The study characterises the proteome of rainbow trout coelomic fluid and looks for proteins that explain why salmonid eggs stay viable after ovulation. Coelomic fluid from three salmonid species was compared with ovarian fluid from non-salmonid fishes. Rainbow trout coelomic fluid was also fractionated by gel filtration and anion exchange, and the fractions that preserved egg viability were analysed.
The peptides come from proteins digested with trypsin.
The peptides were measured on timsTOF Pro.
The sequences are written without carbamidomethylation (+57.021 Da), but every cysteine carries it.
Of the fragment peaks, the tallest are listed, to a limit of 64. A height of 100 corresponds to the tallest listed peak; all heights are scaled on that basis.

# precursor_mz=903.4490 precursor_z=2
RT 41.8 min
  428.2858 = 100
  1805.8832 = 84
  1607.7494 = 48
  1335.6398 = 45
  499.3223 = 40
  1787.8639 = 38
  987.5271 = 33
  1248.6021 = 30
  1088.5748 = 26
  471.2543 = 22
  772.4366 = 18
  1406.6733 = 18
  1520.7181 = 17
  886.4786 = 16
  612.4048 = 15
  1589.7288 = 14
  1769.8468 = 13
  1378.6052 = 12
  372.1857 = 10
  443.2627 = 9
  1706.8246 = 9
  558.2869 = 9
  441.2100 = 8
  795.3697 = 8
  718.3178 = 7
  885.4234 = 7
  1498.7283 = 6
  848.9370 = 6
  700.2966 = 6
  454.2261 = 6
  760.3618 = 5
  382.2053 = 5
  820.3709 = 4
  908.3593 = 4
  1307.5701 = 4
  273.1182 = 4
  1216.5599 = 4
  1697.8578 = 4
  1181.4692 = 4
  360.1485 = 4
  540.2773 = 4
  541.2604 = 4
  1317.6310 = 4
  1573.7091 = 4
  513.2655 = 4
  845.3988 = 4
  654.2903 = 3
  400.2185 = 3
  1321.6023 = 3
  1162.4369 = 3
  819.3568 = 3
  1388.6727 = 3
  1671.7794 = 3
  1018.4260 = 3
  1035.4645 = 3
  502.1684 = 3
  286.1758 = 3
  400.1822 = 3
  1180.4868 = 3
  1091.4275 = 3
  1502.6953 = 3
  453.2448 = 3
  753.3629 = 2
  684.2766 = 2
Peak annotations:
428.2858	y4
499.3223	y5
612.4048	y6
772.4366	y7
886.4786	y8
987.5271	y9
1088.5748	y10
1248.6021	y11
1335.6398	y12
1406.6733	y13
1520.7181	y14
1607.7494	y15
1706.8246	y16
286.1758	b3
400.2185	b4
471.2543	b5
558.2869	b6
718.3178	b7
819.3568	b8
1307.5701	b12
1378.6052	b13
1317.6310	y12-H2O
1388.6727	y13-H2O
1502.6953	y14-H2O
1589.7288	y15-H2O
795.3697	y15-H2O++
845.3988	y16-NH3++
382.2053	b4-H2O
453.2448	b5-H2O
454.2261	b5-NH3
540.2773	b6-H2O
541.2604	b6-NH3
443.2627	a5
1805.8832	p
273.1182	internal SNA
360.1485	internal SNAS
372.1857	internal VSNA
Peptide matches:
#1 VVSNASCTTNCLAPLAK (90%)
#2 VVSNASCTTNCLAPIAK (10%)
Formula: C74H128N22O26S2
Precursor error: +1.3 ppm
Cleavages seen: 13 of 16
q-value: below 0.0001
Neutral mass: 1804.883 Da
Order not shown by the fragments: P14-K17